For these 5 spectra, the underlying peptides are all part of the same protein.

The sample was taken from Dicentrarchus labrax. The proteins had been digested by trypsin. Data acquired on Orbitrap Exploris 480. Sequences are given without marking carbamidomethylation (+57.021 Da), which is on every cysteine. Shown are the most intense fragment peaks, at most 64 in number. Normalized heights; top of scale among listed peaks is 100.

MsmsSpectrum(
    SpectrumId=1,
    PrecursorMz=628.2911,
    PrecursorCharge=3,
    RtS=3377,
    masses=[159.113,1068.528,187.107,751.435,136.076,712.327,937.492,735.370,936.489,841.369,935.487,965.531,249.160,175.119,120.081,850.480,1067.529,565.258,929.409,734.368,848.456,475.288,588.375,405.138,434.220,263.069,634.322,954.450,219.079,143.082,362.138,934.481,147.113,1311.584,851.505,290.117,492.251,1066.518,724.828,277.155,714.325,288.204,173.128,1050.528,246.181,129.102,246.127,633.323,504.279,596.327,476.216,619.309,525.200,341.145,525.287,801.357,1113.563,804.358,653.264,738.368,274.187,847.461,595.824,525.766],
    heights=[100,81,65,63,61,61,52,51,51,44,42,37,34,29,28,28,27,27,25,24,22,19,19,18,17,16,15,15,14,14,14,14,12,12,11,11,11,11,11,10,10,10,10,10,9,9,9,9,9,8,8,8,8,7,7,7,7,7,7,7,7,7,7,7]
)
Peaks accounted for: F immonium (120.081), Y immonium (136.076), y1 (175.119), a2 (249.160), y2 (274.187), b2 (277.155), y3 (434.220), y4 (565.258), y5 (712.327), y11²⁺ (724.828), b7 (801.357), y6 (841.369), b8 (929.409), y7 (954.450), y10 (1311.584)
Peptide: LYSAHNDQLEFMCVR, probability 99%
Looks chimeric with: AAM(+15.99)DVYLTQVK (2+, m/z 627.82): b2 (143.082), y1 (147.113), y2 (246.181), b3 (290.117), y4 (475.288), y5 (588.375), y6 (751.435), y8 (965.531)

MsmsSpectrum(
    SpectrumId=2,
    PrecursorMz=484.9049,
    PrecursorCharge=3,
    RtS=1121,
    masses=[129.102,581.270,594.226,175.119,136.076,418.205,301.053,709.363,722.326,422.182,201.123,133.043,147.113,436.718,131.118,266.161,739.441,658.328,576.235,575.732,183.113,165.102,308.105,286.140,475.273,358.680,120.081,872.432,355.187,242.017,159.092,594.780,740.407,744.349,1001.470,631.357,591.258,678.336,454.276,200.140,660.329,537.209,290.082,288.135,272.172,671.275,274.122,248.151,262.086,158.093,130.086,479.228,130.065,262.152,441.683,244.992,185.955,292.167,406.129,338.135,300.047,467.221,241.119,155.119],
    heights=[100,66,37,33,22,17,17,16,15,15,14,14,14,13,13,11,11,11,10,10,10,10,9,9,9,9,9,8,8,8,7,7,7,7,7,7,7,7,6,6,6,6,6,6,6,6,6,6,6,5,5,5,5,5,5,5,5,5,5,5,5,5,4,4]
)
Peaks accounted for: Y immonium (136.076), y1-NH3 (158.093), W immonium (159.092), y1 (175.119), b2-H2O (248.151), b2 (266.161), y5²⁺ (355.187), y3 (418.205), precursor-NH3³⁺ (479.228), y4 (581.270), y9²⁺ (658.328), y5 (709.363), b5 (744.349), b6 (872.432), y7 (1001.470)
Peptide: HKWEYKYNER, probability 99%

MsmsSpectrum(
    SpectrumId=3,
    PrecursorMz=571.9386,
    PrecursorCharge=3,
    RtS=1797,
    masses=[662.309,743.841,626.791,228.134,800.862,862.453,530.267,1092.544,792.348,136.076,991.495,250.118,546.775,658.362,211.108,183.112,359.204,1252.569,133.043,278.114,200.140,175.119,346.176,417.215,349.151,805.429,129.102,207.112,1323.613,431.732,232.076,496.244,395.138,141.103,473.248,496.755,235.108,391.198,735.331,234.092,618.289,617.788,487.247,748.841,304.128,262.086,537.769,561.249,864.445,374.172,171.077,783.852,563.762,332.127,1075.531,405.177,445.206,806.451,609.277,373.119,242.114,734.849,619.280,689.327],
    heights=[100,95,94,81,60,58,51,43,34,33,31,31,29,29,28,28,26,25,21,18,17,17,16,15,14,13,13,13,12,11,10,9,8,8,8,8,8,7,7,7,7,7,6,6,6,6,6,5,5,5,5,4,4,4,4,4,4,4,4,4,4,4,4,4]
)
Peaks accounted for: C(cam) immonium (133.043), Y immonium (136.076), y1 (175.119), a2 (200.140), internal YA-CO (207.112), b2-NH3 (211.108), b2 (228.134), internal AC (232.076), internal CT-CO (234.092), internal YA (235.108), internal NY-CO (250.118), internal CT (262.086), internal NY (278.114), internal NYA (349.151), y3 (359.204), b3-NH3 (374.172), b3 (391.198), internal YAC (395.138), y8²⁺ (431.732), b4-NH3 (445.206), y4 (473.248), y9-H2O²⁺ (487.247), y5 (530.267), y10-H2O²⁺ (537.769), y10²⁺ (546.775), y11-H2O²⁺ (617.788), y11-H2O²⁺ isotope (618.289), y11²⁺ (626.791), y6 (658.362), y12²⁺ (662.309), y13-NH3²⁺ (735.331), y13²⁺ (743.841), y14-NH3²⁺ (792.348), y14²⁺ (800.862), y7 (805.429), y8 (862.453), y9 (991.495), y10 (1092.544), y11 (1252.569), y12 (1323.613)
Peptide: INYACTEGFKGNPSR, probability 99%

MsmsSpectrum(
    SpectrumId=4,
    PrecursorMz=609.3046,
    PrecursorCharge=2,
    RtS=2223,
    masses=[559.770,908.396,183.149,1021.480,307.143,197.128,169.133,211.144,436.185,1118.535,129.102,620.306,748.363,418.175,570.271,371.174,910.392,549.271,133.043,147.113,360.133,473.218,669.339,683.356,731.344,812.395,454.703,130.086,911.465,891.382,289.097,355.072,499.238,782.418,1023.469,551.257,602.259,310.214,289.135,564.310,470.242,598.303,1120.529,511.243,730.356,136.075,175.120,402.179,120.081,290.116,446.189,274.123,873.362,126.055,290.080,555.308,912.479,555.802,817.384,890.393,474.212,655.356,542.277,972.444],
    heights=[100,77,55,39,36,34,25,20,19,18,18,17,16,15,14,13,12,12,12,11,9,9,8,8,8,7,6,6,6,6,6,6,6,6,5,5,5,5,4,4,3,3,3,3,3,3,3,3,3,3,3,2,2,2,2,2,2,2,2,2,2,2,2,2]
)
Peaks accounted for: y1-H2O (129.102), y1-NH3 (130.086), C(cam) immonium (133.043), y1 (147.113), a2 (169.133), internal PI-CO (183.149), b2 (197.128), internal PI (211.144), internal IC (274.123), internal CQ (289.097), y2-H2O (289.135), internal EC (290.080), y2-NH3 (290.116), y2 (307.143), b3 (310.214), internal CQA (360.133), internal PIC (371.174), internal ICQ (402.179), y3-H2O (418.175), y3 (436.185), y7-NH3²⁺ (446.189), y7²⁺ (454.703), b4 (470.242), internal ICQA (473.218), y8²⁺ (511.243), y4 (549.271), y9-NH3²⁺ (551.257), y9²⁺ (559.770), internal PICQA (570.271), b5 (598.303), y5 (620.306), b6 (669.339), internal PICQAI (683.356), y6-H2O (730.356), y6-NH3 (731.344), y6 (748.363), b7 (782.418), y7-H2O (890.393), y7 (908.396), b8 (911.465), y8 (1021.480), y9 (1118.535)
Peptide: VPICQAIECK, probability 99%

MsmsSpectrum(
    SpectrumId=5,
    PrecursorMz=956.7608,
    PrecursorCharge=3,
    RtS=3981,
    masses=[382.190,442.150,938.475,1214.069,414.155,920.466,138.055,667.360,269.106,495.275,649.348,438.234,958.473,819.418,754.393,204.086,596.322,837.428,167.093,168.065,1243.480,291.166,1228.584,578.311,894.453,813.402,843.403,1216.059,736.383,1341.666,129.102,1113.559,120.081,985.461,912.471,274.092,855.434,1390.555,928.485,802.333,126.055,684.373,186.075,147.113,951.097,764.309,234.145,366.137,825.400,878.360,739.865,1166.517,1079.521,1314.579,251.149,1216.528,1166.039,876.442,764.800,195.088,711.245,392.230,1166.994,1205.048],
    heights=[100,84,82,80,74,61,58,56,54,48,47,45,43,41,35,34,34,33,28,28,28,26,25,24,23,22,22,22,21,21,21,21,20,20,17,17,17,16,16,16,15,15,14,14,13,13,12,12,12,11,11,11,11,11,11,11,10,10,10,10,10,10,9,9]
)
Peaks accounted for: F immonium (120.081), y1-H2O (129.102), y1 (147.113), y2 (234.145), y3 (291.166), a4 (414.155), y4 (438.234), b4 (442.150), y6 (684.373), b7 (711.245), y13²⁺ (739.865), b14²⁺ (764.309), y14²⁺ (813.402), b16²⁺ (878.360), y9 (985.461), y19²⁺ (1079.521), y10 (1113.559), y22-H2O²⁺ (1205.048), y22²⁺ (1214.069), y11 (1228.584), b12 (1243.480), y12 (1341.666), b13 (1390.555)
Peptide: SCGHPGDAQFADFHLDKGEDFVFGSK, probability 99%

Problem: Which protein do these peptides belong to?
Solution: Sushi domain-containing protein (A0A8C4NNZ1).

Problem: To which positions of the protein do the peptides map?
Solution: SCGHPGDAQFADFHLDKGEDFVFGSK (87-112), VPICQAIECK (202-211), INYACTEGFKGNPSR (418-432), HKWEYKYNER (515-524), LYSAHNDQLEFMCVR (1090-1104).

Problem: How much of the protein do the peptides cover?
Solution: Out of 1129 residues, 76; that is 7%.